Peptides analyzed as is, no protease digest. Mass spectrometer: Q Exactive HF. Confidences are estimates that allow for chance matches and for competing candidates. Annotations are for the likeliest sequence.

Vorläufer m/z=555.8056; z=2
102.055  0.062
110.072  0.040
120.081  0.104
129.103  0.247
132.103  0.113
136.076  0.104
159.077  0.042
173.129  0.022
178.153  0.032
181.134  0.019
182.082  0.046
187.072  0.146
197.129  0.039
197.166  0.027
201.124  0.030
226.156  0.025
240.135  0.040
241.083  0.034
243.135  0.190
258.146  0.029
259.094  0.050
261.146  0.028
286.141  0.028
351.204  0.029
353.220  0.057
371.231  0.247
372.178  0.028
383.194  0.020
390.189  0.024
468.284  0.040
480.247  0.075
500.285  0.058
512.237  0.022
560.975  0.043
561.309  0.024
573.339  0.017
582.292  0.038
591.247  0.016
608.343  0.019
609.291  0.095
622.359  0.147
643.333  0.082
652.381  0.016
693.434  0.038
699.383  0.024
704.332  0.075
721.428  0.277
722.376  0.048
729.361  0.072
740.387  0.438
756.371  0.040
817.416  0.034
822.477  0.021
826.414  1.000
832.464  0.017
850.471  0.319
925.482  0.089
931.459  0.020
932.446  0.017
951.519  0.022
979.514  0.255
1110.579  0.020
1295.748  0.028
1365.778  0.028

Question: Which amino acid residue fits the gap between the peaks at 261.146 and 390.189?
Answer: Between the peaks lies a gap of 129.043, matching glutamate (E), for which the residue mass is 129.043.

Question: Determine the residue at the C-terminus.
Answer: Leucine or isoleucine (L/I)

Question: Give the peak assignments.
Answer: 132.103 is y(1); 261.146 is y(2); 390.189 is y(3); 643.333 is y(6); 740.387 is y(7); 258.146 is b(2); 371.231 is b(3); 468.284 is b(4); 622.359 is b(6); 721.428 is b(7); 850.471 is b(8); 979.514 is b(9); 243.135 is y(2)-H2O; 372.178 is y(3)-H2O; 722.376 is y(7)-H2O; 240.135 is b(2)-H2O; 353.220 is b(3)-H2O; 832.464 is b(8)-H2O; 693.434 is a(7); 822.477 is a(8); 951.519 is a(9); 241.083 is internal-EE-H2O; 259.094 is internal-EE; 286.141 is internal-GVE; 351.204 is internal-PPGV; 383.194 is internal-PGVE; 480.247 is internal-PPGVE; 512.237 is internal-PGVEE; 609.291 is internal-PPGVEE; 102.055 is imm E

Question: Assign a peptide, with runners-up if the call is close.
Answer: KELPPGVEEL (99%)

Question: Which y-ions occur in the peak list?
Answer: y1, y2, y3, y6 and y7.